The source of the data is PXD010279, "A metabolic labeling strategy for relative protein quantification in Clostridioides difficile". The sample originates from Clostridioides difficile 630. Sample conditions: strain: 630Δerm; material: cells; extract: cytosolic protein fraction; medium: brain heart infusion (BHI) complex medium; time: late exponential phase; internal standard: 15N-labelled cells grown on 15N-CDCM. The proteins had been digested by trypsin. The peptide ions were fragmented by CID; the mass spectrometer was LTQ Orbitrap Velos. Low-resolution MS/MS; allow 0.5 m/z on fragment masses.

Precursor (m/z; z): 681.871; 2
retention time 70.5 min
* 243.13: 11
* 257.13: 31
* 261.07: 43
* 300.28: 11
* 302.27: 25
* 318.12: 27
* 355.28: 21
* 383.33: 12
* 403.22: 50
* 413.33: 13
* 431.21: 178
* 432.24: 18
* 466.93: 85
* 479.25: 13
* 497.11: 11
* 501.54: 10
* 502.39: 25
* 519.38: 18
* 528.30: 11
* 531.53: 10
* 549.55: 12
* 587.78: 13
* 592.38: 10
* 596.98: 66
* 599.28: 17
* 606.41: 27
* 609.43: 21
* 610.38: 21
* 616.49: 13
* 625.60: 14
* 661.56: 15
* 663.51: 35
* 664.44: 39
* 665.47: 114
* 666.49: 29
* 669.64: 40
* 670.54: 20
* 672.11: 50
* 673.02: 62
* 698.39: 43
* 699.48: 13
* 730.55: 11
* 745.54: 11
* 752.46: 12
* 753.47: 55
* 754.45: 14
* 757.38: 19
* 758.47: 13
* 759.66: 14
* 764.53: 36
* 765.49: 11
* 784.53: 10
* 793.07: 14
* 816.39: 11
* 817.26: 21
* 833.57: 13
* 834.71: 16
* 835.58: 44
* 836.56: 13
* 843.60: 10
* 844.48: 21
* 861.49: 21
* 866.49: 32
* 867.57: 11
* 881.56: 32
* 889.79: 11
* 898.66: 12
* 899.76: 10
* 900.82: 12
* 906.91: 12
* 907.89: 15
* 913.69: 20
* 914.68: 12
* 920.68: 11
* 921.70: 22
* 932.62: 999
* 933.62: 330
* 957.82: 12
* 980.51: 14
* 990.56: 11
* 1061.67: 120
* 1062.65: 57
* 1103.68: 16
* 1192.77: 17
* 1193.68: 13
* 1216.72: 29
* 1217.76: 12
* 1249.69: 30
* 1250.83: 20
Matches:
  LGMEPAVYELLK	99%
Modifications: none; Elemental formula: C63H103N13O18S; Theoretical neutral mass: 1361.7265 Da; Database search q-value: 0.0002; Measured neutral mass: 1361.727 Da; Order taken from the database: E9-L11
Peak annotations:
302.27	b3
355.28	y3-H2O
403.22	a4
431.21	b4
432.24	b4 iso1
466.93	y8++
502.39	y4
596.98	y10++
665.47	y5
666.49	y5 iso1
673.02	prec-H2O++
698.39	b7
699.48	b7 iso1
764.53	y6
765.49	y6 iso1
835.58	y7
836.56	y7 iso1
844.48	b8-NH3
861.49	b8
932.62	y8
933.62	y8 iso1
1061.67	y9
1062.65	y9 iso1
1216.72	b11
1217.76	b11 iso1
1249.69	y11
1250.83	y11 iso1